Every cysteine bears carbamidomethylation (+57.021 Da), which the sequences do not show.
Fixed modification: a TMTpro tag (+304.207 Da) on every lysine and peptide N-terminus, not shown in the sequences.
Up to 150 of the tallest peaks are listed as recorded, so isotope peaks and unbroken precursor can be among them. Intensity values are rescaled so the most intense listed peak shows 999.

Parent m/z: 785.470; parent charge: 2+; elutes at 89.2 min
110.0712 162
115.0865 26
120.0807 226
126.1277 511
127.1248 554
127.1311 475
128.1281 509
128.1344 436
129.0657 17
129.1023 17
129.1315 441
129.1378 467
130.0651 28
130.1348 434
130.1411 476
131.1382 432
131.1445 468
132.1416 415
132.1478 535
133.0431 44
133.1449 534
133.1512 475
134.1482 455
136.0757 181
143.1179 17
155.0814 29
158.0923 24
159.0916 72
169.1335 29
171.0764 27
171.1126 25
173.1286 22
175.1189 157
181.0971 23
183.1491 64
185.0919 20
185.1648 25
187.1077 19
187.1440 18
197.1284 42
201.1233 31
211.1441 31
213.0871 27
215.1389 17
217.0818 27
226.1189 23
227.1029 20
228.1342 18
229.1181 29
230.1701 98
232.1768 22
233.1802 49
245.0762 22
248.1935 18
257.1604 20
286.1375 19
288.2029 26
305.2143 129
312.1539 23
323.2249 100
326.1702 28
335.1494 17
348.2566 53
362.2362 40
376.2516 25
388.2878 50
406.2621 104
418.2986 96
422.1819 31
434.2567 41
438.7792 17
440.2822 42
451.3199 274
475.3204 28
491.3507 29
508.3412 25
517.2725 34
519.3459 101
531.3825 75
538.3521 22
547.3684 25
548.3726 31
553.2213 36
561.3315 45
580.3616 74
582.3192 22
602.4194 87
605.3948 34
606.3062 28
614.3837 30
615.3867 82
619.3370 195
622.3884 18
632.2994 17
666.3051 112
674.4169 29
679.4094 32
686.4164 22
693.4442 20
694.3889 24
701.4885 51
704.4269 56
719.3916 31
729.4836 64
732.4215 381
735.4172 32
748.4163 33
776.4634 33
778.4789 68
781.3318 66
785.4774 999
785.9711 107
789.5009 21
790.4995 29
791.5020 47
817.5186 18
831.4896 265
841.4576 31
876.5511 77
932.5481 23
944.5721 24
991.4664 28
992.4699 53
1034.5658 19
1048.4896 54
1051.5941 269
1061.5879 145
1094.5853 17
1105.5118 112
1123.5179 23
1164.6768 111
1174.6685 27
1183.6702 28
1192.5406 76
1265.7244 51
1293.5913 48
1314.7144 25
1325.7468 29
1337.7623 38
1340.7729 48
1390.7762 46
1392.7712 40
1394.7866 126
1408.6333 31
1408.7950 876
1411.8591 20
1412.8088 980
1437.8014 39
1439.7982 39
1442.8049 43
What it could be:
  TLPLFYGSIVR: 0.98
Mods: only the fixed ones | Elemental formula: C69[13C]7H121N15[15N]2O18 | Calculated monoisotopic mass: 1568.9251 Da | Bonds covered: 6 of 10 | Residues the ladder does not order: P3-L4, Y6-S8, I9-V10
Annotation:
imm. F	120.08
tag reporter	126.13
tag reporter	127.12
tag reporter	127.13
tag reporter	128.13
tag reporter	128.13
tag reporter	129.13
tag reporter	129.14
tag reporter	130.13
tag reporter	130.14
tag reporter	131.14
tag reporter	131.14
tag reporter	132.14
tag reporter	132.15
tag reporter	133.14
tag reporter	133.15
tag reporter	134.15
imm. Y	136.08
y(1)-NH3	158.09
y(1)	175.12
y(2)-NH3	257.16
intact tag	305.21
b(1)	406.26
a(2)	491.35
b(2)	519.35
y(6)	694.39
b(4)	729.48
precursor-H2O++	776.46
y(7)	841.46
b(5)	876.55
y(9)-NH3	1034.57
y(9)	1051.59
y(10)	1164.68
b(8)	1183.67
Looks chimeric with: ILAVDDELVAGCPIEK [z=3] - y(1) 451.32, b(2) 531.38, y(2) 580.36, b(3) 602.42, y(3) 693.44, b(4) 701.49, y(4) 790.50

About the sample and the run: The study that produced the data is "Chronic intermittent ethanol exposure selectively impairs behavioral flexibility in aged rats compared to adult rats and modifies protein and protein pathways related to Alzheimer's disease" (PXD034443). Species: Rattus norvegicus. Recorded for this sample: material: hippocampus; time: young adult (8 weeks old at start); tmt mix: ethanol gavage and water gavage rats; fraction: 24. Proteins were proteolysed with trypsin. Mass spectrometer: Q Exactive HF.